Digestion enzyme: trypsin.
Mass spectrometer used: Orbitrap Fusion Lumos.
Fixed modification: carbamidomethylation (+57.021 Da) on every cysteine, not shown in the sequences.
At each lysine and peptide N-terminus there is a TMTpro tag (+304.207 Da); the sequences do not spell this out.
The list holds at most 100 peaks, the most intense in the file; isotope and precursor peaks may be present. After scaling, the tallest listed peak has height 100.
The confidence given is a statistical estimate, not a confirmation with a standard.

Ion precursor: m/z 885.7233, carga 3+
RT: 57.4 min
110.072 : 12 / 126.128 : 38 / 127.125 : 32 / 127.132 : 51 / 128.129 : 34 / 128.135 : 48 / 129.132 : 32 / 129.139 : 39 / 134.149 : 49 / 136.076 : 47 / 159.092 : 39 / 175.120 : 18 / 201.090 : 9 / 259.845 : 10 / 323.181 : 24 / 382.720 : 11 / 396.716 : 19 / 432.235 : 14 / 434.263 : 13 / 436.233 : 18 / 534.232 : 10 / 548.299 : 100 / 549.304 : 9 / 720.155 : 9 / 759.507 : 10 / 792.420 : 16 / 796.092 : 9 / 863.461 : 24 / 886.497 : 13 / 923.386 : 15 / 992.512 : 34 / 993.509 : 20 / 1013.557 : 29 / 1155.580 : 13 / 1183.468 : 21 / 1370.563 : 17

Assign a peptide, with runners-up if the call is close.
{"ENPFAEYMWMENEEDFNR": 0.99}

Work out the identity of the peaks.
126.128 (tag reporter) | 127.125 (tag reporter) | 127.132 (tag reporter) | 128.129 (tag reporter) | 128.135 (tag reporter) | 129.132 (tag reporter) | 129.139 (tag reporter) | 134.149 (tag reporter) | 136.076 (Imm-Y) | 159.092 (Imm-W) | 175.120 (y1) | 434.263 (b1) | 436.233 (y3) | 534.232 (y4-NH3) | 548.299 (b2) | 549.304 (b2 isotope) | 792.420 (b4) | 863.461 (b5) | 923.386 (y7) | 992.512 (b6) | 993.509 (b6 isotope) | 1155.580 (b7) | 1183.468 (y9)

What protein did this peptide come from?
Polyadenylate-binding protein-interacting protein 2B (Paip2b, Q91W45), residues 41 to 58.

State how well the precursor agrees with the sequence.
Theory gives m/z 885.7199; the error is then +3.9 ppm.

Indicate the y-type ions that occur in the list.
y1, y3, y7 and y9.

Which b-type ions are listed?
b1, b2, b4, b5, b6 and b7.